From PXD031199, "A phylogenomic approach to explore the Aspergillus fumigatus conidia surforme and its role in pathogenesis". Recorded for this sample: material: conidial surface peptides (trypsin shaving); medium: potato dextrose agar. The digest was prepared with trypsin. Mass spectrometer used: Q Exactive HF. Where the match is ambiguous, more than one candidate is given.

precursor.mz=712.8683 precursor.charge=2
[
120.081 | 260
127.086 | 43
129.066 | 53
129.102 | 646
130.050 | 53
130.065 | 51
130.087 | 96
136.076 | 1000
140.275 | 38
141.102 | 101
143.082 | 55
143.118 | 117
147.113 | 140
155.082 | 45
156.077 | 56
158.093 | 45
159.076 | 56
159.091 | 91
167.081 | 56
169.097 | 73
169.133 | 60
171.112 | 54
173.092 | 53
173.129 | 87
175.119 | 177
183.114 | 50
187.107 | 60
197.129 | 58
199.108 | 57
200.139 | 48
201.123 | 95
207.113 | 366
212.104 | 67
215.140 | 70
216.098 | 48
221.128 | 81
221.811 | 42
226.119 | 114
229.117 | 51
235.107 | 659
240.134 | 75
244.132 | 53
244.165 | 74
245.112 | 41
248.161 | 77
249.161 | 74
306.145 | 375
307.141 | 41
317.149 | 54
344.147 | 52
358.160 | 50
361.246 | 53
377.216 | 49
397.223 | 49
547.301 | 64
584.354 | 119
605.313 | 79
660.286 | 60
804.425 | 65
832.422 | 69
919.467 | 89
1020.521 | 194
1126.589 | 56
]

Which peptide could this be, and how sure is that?
YAAVTSQVDELTK (99%)

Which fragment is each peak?
y1-H2O 129.102
y1-NH3 130.087
Imm-Y 136.076
int(AA) 143.082
int(AV-CO) 143.118
y1 147.113
int(AV) 171.112
int(VT-CO) 173.129
int(VT-H2O) 183.114
int(LT-H2O) 197.129
int(VT) 201.123
a2 207.113
int(LT) 215.140
int(SQ) 216.098
b2 235.107
y2 248.161
b3 306.145
int(VDE) 344.147
int(DEL) 358.160
y3 361.246
y5 605.313
y8 919.467
y9 1020.521

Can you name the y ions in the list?
y1, y2, y3, y5, y8 and y9.

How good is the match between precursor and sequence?
The computed m/z is 712.8670; the error is therefore +1.8 ppm.

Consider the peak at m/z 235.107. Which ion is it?
m/z 235.107 is b2: the first 2 residues (YA), charge 1+.